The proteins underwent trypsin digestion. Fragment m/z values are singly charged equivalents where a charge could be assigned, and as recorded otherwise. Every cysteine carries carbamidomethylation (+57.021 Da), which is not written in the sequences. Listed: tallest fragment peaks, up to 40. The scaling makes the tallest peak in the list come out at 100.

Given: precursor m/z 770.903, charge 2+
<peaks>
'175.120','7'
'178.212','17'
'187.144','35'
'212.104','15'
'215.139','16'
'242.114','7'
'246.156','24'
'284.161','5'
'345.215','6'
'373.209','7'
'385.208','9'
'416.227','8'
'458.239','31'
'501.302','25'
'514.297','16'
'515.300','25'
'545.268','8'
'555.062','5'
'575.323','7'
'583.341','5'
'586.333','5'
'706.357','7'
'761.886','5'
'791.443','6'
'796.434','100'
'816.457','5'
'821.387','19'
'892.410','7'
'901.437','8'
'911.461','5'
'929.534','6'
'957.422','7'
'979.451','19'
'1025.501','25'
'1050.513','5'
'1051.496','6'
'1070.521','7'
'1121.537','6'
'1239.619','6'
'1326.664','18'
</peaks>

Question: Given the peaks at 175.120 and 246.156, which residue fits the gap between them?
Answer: The step is 71.036; alanine (A) has residue mass 71.037 and matches it.

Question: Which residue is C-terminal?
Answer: Arginine, written R.

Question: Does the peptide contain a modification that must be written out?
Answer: The answer is no.

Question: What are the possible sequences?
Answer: TISTLNDPLQPDAR
ID confidence: almost certain, 99%

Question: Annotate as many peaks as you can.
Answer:
y1: 175.120
a2: 187.144
b2: 215.139
y2: 246.156
b3-18: 284.161
b4-18: 385.208
y4: 458.239
y7: 796.434
y8: 911.461
y9: 1025.501
y11: 1239.619
y12: 1326.664